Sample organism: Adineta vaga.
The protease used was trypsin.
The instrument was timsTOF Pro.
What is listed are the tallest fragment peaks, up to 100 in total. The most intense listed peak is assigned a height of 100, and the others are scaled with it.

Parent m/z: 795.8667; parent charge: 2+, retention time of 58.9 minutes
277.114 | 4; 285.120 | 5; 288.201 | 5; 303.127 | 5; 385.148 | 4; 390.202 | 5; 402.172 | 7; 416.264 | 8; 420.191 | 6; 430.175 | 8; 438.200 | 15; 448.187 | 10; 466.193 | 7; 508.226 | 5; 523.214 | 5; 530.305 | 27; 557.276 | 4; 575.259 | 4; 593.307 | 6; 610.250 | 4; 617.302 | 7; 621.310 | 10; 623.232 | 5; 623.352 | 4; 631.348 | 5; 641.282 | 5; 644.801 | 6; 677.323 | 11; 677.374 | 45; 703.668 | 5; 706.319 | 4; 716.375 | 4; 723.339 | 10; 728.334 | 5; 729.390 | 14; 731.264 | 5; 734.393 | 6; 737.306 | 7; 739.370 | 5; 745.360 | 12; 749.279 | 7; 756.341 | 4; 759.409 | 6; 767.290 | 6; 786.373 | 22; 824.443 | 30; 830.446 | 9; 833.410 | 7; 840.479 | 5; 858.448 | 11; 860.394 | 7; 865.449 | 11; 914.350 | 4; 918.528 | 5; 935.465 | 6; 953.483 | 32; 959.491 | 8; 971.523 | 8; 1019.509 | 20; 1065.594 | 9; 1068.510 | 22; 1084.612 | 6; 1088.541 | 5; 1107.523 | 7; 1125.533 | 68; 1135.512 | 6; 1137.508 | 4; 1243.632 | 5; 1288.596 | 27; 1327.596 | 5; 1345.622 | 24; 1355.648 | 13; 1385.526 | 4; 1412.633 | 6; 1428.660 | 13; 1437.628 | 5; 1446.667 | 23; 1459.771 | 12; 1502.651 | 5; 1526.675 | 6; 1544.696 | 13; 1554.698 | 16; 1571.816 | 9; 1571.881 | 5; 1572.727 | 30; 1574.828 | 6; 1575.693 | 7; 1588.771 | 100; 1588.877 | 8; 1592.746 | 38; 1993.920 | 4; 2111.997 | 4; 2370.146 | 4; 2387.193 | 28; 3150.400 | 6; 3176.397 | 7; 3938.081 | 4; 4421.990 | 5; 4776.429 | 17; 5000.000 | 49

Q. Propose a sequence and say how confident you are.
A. GSTGYGDEFFNQIR (99%)

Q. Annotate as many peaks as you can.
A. 1125.53 y9, 677.37 y5, 953.48 y7, 824.44 y6, 530.31 y4, 1288.60 y10, 1345.62 y11, 1446.67 y12, 1068.51 y8, 438.20 a5, 1428.66 y12-H2O, 448.19 b5-H2O, 416.26 y3, 466.19 b5, 749.28 b8-H2O, 1107.52 y9-H2O, 767.29 b8, 644.80 y10 2+, 935.47 y7-H2O, 285.12 b4-H2O, 288.20 y2, 303.13 b4, 523.21 b6, 1327.60 y11-H2O, 914.35 b9

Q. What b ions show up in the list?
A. b4, b5, b6, b8 and b9.

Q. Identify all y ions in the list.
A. y2, y3, y4, y5, y6, y7, y8, y9, y10, y11 and y12.